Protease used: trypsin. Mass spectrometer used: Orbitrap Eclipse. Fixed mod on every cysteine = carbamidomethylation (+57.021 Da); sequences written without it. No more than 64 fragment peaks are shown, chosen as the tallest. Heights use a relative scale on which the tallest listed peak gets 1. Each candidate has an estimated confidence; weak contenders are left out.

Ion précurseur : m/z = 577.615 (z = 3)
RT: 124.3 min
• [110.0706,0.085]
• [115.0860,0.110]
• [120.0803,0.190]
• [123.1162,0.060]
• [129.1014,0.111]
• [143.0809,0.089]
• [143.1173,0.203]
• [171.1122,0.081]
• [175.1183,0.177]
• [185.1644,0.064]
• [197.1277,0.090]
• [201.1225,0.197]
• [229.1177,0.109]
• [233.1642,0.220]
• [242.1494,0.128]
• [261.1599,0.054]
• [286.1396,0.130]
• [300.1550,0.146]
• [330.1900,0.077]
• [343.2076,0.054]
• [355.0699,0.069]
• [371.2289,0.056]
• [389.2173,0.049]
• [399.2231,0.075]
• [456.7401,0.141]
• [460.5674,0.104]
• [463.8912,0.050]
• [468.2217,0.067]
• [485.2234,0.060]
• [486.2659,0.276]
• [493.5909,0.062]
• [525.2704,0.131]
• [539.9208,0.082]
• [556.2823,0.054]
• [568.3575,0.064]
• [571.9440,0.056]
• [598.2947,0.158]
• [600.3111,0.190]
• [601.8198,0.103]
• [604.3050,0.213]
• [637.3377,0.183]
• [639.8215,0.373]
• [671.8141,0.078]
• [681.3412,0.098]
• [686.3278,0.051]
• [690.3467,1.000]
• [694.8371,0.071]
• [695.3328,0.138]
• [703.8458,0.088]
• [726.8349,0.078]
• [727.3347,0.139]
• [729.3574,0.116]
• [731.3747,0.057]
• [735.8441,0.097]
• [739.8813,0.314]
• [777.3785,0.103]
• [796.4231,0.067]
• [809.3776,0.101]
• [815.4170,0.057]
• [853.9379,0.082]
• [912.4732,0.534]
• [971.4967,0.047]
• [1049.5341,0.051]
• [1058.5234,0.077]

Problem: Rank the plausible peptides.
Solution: LFQM[+15.9949]HSNKENPVDR - firm

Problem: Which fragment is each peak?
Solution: {"y1": 175.1183, "y4": 486.2659, "y5": 600.3111, "y6": 729.3574, "y8": 971.4967, "y9": 1058.5234, "y10++": 598.2947, "y12++": 735.8441, "y13++": 809.3776, "y13+++": 539.9208, "b2": 261.1599, "b3": 389.2173, "b11++": 671.8141, "y12-CH4SO++": 703.8458, "y12-H2O++": 726.8349, "y12-NH3++": 727.3347, "y13-CH4SO++": 777.3785, "a2": 233.1642, "precursor-CH4SO+++": 556.2823, "precursor-NH3+++": 571.9440, "H immonium": 110.0706, "F immonium": 120.0803}